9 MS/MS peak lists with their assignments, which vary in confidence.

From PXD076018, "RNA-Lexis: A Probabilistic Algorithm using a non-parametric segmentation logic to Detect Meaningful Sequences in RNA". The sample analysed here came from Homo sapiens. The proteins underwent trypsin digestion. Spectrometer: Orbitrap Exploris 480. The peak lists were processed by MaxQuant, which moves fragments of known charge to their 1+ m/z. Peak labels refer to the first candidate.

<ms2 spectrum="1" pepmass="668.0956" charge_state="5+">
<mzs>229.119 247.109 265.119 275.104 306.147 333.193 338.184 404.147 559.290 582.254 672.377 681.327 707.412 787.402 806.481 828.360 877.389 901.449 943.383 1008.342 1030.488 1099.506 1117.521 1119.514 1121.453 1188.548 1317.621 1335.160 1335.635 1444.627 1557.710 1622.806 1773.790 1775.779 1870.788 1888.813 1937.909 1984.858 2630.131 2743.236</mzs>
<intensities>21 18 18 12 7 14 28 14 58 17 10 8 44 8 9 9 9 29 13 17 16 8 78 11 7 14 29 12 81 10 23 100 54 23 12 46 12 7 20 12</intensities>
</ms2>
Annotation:
- 707.412: y5
- 806.481: y6
- 1622.806: y13
- 2630.131: y21
- 877.389: y21³⁺
- 2743.236: y22
- 275.104: b2-H2O
- 404.147: b3-H2O
- 265.119: a2
Proposed sequence: EYEATLEEC[Carbamidomethyl]C[Carbamidomethyl]AKDDPHAC[Carbamidomethyl]YSTVFDK[Carbamidomethyl]LK
Estimated confidence: 30%
Alternatives: EYEATLEEC[Carbamidomethyl]C[Carbamidomethyl]AKDDPHAC[Carbamidomethyl]YSTVFD[Carbamidomethyl]KLK - 5%
Same sequence; the site is what is uncertain.

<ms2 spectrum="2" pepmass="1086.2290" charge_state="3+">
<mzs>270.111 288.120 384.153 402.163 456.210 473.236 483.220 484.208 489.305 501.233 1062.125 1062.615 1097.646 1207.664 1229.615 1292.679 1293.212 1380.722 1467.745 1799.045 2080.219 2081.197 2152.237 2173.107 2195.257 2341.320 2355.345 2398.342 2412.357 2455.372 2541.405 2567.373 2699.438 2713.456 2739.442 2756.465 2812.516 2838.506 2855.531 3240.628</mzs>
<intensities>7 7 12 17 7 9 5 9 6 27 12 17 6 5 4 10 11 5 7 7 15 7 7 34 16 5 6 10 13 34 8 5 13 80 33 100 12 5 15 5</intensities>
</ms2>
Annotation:
- 489.305: y5
- 1799.045: y16
- 1062.125: y19²⁺
- 2341.320: y21
- 2398.342: y22
- 2455.372: y23
- 2699.438: y25
- 2756.465: y26
- 2855.531: y27
- 288.120: b3
- 402.163: b4
- 501.233: b5
- 2567.373: y24-NH3
- 2739.442: y26-NH3
- 2838.506: y27-NH3
- 270.111: b3-H2O
- 384.153: b4-H2O
- 483.220: b5-H2O
- 484.208: b5-NH3
- 473.236: a5
Proposed sequence: DATNVGDEGGFAPNILENK[Carbamyl]EGLELLKTAIGK
Estimated confidence: 20%
Alternatives: DATNVGDEGGFAPNILENKEGLELLK[Carbamyl]TAIGK - 10%
Same sequence; the site is what is uncertain.

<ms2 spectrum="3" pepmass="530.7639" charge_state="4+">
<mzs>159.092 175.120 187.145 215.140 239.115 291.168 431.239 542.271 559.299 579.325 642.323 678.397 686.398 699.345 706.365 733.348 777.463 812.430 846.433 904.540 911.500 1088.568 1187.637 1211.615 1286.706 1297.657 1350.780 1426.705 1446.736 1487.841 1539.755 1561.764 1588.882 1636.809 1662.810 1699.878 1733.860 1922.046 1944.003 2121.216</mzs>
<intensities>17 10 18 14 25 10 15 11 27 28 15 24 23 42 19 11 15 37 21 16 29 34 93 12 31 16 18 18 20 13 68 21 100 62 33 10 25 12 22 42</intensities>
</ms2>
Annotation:
- 175.120: y1
- 686.398: y5
- 1088.568: y8
- 1187.637: y9
- 1286.706: y10
- 1446.736: y11
- 1561.764: y12
- 1662.810: y13
- 159.092: Imm-W
Proposed sequence: WGTLTDC[Carbamidomethyl]VVMRDPQTK[Carbamidomethyl]R
Estimated confidence: 70%
Alternatives: none found

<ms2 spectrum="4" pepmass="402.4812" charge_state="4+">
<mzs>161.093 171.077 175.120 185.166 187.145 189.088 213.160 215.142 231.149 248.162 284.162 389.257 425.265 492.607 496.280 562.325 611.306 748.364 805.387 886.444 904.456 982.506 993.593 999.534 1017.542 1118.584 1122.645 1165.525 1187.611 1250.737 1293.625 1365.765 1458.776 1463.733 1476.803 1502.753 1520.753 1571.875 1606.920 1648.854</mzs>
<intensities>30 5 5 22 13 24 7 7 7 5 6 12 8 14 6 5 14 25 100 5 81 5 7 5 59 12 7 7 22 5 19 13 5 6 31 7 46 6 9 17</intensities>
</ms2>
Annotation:
- 175.120: y1
- 993.593: y8
- 1122.645: y9
- 1250.737: y10
- 1365.765: y11
- 1476.803: y12-NH3
Proposed sequence: LQN[Deamidated]KEHVIEALRR
Estimated confidence: 80%
Alternatives: none found

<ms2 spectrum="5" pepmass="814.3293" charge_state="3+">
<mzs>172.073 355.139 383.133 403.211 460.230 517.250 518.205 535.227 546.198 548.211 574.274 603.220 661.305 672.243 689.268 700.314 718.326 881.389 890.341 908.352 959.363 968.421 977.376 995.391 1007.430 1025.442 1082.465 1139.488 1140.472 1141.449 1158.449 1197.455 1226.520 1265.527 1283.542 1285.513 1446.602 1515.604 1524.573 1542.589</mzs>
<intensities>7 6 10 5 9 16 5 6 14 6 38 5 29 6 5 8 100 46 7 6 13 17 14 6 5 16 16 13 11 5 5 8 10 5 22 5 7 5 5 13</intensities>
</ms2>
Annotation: no ion series assigned
Proposed sequence: unassigned

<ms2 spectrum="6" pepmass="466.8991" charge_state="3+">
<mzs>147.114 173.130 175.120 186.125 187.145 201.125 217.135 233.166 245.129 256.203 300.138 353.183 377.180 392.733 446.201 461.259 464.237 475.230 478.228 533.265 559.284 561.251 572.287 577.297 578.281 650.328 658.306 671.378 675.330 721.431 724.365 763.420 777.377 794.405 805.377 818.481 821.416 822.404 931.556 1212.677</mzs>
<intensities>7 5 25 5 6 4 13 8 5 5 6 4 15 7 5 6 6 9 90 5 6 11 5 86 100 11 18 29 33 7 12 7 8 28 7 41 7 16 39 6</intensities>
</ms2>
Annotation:
- 175.120: y1
- 377.180: y3
- 478.228: y4
- 577.297: y5
- 724.365: y6
- 821.416: y7
- 464.237: b3
- 578.281: b4
- 675.330: b5
- 822.404: b6
- 559.284: y5-H2O
- 300.138: b2-NH3
- 561.251: b4-NH3
- 658.306: b5-NH3
- 805.377: b6-NH3
- 794.405: a6
- 173.130: internal VT-CO
- 201.125: internal VT
- 217.135: internal PF-CO
- 245.129: internal PF
Proposed sequence: [Carbamidomethyl]-MKFNPFVTSDR
Estimated confidence: 55%
Alternatives: MK[Carbamidomethyl]FNPFVTSDR - 15%
Same sequence; the site is what is uncertain.

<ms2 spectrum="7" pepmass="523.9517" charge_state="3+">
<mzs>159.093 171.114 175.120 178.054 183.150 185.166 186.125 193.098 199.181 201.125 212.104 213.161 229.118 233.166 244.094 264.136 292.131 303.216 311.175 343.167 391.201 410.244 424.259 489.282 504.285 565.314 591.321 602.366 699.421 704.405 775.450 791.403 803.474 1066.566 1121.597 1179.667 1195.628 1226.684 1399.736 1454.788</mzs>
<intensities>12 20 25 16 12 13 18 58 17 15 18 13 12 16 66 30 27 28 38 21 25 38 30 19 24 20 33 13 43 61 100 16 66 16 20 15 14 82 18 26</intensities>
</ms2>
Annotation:
- 175.120: y1
- 303.216: y2
- 565.314: y4
- 775.450: y6
- 1066.566: y8
- 1179.667: y9
- 292.131: b2
- 391.201: b3
- 504.285: b4
- 193.098: a1
- 264.136: a2
Proposed sequence: [Carbamidomethyl]-YAVLYQPLFDKR
Estimated confidence: 70%
Alternatives: none found

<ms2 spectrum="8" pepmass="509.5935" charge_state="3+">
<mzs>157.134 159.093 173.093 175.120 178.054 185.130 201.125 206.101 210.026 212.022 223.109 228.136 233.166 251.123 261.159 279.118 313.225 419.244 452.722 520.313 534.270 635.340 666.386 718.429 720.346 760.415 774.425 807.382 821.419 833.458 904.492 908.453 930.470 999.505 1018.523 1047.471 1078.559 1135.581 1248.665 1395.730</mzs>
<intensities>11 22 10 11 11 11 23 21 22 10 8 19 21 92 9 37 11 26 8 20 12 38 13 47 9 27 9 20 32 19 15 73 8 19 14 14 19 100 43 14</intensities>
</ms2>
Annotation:
- 520.313: y4
- 635.340: y5
- 821.419: y6
- 908.453: y7
- 1078.559: y9
- 1135.581: y10
- 1248.665: y11
- 1395.730: y12
- 279.118: b2
- 251.123: a2
- 201.125: internal LS
- 228.136: internal IGG
- 233.166: internal FI-CO
- 261.159: internal FI
- 159.093: Imm-W
Proposed sequence: MFIGGLSWDTSK[Carbamidomethyl]K
Estimated confidence: 65%
Alternatives: MFIGGLSWDTSKK[Carbamidomethyl] - 5%
Same sequence; the site is what is uncertain.

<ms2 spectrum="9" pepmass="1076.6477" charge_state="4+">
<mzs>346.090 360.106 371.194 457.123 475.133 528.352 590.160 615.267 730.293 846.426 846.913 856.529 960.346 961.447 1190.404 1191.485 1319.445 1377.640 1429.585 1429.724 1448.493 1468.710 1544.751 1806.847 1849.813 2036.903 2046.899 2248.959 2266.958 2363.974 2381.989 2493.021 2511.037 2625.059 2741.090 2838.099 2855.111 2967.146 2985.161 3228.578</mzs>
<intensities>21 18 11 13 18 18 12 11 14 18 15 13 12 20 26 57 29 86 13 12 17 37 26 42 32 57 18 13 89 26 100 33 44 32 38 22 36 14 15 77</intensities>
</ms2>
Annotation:
- 528.352: y4
- 856.529: y7
- 1429.724: y12
- 1544.751: y13
- 1806.847: y15
- 961.447: y16²⁺
- 2036.903: y17
- 2266.958: y19
- 2381.989: y20
- 2511.037: y21
- 2741.090: y23
- 2985.161: y25
- 371.194: b4
- 615.267: b6
- 730.293: b7
- 960.346: b9
- 1190.404: b11
- 1319.445: b12
- 1448.493: b13
- 2248.959: y19-H2O
- 2363.974: y20-H2O
- 2493.021: y21-H2O
- 2838.099: y24-H2O
- 2967.146: y25-H2O
- 346.090: internal DDD
- 360.106: internal DED
- 475.133: internal DEDD
Proposed sequence: LAADEDDDDDDEEDDDEDDDDDDFDDEEAEEKAPVK[Carbamidomethyl]K
Estimated confidence: 65%
Alternatives: LAADEDDDDDDEEDDDEDDDDDDFDDEEAEEKAPVKK[Carbamidomethyl] - 5%
Same sequence; the site is what is uncertain.